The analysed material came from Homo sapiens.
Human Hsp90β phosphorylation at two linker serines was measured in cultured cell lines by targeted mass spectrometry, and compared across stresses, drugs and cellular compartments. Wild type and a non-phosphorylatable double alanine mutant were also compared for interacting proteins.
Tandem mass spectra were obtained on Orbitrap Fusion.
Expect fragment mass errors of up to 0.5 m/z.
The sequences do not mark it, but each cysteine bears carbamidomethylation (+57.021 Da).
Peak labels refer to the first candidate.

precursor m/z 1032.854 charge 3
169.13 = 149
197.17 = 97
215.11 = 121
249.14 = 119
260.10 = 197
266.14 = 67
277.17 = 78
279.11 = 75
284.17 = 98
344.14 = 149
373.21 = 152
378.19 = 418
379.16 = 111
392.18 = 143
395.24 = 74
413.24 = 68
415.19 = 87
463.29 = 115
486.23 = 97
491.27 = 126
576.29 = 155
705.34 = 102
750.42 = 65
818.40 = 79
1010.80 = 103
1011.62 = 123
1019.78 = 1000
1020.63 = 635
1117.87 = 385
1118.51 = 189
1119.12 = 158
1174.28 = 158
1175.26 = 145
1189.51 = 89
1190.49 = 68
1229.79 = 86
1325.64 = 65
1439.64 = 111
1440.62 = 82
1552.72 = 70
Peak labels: y2 (284.17); y3 (413.24); y4 (576.29); y5 (705.34); y6 (818.40); y9 (1189.51); y10 (1325.64); y11 (1439.64); y12 (1552.72); y17²⁺ (1019.78); y19²⁺ (1117.87); y20²⁺ (1174.28); b2 (215.11); b3 (378.19); b4 (491.27); b6 (750.42); y2-H2O (266.14); y3-H2O (395.24); b2-H2O (197.17); a4 (463.29); b3 13C (379.16); y9 13C (1190.49); y11 13C (1440.62)
Peptide: VDYIMQLPVPMDAALNK[+8.0142]EELLEYEEK[+8.0142]
Match probability: 0.99
Also possible: n/a
Modifications: a heavy SILAC label on K17 and a heavy SILAC label on K26 | Theoretical neutral mass: 3095.5418 Da | Source protein: Ubiquitin carboxyl-terminal hydrolase 5 (USP5, P45974) | Residues: 483-508 | Species: Homo sapiens | Stretches of unproven order: V1-D2, M5-Q6, P8-V9, P10-A14, E18-L20, E25-K26